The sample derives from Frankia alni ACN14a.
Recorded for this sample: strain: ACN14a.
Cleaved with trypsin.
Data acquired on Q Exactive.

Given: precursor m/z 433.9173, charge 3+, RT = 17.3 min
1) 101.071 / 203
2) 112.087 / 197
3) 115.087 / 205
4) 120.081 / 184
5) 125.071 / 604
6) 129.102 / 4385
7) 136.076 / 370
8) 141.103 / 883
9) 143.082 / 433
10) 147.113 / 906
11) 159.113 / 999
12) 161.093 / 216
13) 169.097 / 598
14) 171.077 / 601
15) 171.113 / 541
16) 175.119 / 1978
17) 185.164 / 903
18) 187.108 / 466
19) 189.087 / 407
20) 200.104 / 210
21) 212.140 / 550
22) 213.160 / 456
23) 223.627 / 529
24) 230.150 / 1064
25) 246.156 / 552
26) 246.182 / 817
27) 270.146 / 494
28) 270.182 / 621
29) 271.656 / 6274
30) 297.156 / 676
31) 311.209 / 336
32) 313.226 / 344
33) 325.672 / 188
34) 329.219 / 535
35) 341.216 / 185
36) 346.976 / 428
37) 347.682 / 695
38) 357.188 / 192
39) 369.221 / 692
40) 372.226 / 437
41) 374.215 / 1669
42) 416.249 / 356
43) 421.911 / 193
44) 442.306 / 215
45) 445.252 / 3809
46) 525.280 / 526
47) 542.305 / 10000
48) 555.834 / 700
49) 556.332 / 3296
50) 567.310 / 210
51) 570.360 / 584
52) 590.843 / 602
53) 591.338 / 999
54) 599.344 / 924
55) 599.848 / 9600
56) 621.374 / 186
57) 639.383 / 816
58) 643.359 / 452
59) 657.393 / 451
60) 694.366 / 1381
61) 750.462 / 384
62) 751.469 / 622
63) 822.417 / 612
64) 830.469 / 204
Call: TKVLGASTPAQAR [very strong]
Molecular formula: C55H98N18O18 | Monoisotopic mass: 1298.7306 Da | Precursor mass error: -0.4 ppm | Intensity explained: 69% | Bonds covered: 11 of 12 | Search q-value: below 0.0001 | From protein: Signal recognition particle receptor FtsY (ftsY, Q0RDN9)
Assigned peaks: {"imm. Q": 101.071, "imm. R-NH3": 112.087, "internal PA-CO": 141.103, "internal ST-CO": 161.093, "internal PA": 169.097, "internal ST-H2O": 171.077, "internal LG": 171.113, "y(1)": 175.119, "internal VL-CO": 185.164, "internal ST": 189.087, "internal AQ": 200.104, "b(2)-H2O": 212.140, "internal VL": 213.160, "b(2)": 230.150, "y(2)": 246.156, "internal TPA": 270.146, "internal VLG": 270.182, "y(5) 2+": 271.656, "internal PAQ": 297.156, "b(3)-H2O": 311.209, "b(3)": 329.219, "internal VLGA": 341.216, "y(3)-NH3": 357.188, "y(3)": 374.215, "b(4)": 442.306, "y(4)": 445.252, "y(5)-NH3": 525.280, "y(5)": 542.305, "b(6)": 570.360, "y(12)-H2O 2+": 590.843, "y(12)-NH3 2+": 591.338, "y(12) 2+": 599.848, "b(7)-H2O": 639.383, "y(6)": 643.359, "b(7)": 657.393}